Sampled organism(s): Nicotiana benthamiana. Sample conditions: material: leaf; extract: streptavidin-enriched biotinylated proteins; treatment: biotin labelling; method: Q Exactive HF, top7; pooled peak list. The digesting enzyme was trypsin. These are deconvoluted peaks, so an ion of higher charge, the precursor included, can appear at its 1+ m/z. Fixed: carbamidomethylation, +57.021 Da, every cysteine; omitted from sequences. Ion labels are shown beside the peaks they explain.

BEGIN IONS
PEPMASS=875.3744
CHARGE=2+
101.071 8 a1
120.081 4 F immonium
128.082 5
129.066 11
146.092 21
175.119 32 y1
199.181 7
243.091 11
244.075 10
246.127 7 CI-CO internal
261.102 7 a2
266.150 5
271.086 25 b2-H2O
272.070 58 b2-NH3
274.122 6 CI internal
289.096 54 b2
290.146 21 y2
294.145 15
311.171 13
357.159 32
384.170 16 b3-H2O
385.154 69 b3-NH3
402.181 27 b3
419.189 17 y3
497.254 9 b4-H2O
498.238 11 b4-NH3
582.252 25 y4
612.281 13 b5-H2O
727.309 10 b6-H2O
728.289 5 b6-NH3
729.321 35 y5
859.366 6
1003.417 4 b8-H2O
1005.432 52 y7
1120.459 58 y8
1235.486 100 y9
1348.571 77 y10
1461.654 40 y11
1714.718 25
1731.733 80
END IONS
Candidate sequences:
- QCILDDFEFYEDR [0.99]
Mods: only the fixed ones
Elemental formula: C77H108N18O27S
Precursor mass error: -0.5 ppm
Precursor neutral mass: 1748.734 Da